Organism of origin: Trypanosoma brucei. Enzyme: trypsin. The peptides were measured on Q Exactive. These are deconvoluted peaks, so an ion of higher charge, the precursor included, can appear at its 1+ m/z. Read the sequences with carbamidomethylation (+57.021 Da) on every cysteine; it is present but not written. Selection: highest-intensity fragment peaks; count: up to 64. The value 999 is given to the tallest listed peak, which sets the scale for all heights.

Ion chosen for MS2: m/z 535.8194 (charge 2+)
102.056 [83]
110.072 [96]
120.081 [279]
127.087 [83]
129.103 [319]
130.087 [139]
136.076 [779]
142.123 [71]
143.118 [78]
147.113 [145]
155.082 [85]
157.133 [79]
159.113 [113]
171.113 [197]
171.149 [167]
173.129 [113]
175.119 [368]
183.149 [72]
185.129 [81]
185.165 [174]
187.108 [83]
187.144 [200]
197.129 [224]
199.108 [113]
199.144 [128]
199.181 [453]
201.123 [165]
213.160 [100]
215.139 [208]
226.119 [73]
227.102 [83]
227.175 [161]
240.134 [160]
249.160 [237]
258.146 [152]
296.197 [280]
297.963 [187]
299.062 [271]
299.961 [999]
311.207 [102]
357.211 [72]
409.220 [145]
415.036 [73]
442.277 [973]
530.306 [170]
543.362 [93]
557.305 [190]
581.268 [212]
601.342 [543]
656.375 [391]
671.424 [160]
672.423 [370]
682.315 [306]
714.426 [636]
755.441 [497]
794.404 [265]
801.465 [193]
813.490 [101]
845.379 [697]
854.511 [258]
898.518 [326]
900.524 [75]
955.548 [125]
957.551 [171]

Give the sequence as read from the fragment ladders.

Taking the precursor at m/z 535.8194 with its charge of 2+, we get a neutral mass of 1069.624 Da.

The y ladder begins at 19.018 (water plus a proton) and is read from the C-terminus:
y1 175.119: +156.101 = R
y 530.306: +355.187 = a gap, left open
y 601.342: +71.036 = A
y 714.426: +113.084 = L/I
y 813.490: +99.064 = V
y 900.524: +87.034 = S
y 957.551: +57.027 = G
Mass difference, last y ion to MH+: 113.08 = L/I

b series, read from the N-terminus, beginning at a proton (1.007):
b2 171.113: +170.106 = tentatively A + V, or G + L/I, order unknown
b3 258.146: +87.033 = S
b4 357.211: +99.065 = V

Reading, N- to C-terminus: LGSVLA<355.187>R (unresolved stretches are given as masses). Mass does not tell L from I, so L stands for either.

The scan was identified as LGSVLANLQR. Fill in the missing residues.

NLQ weighs 355.186, for the gap of 355.187.
Total: 1069.624 Da calculated, 1069.624 Da from the precursor.

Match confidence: 0.99
Fragment assignments:
| m/z | ion |
|---|---|
| 175.119 | y1 |
| 530.306 | y4 |
| 601.342 | y5 |
| 714.426 | y6 |
| 813.490 | y7 |
| 900.524 | y8 |
| 957.551 | y9 |
| 171.113 | b2 |
| 258.146 | b3 |
| 357.211 | b4 |
| 240.134 | b3-H2O |
| 143.118 | a2 |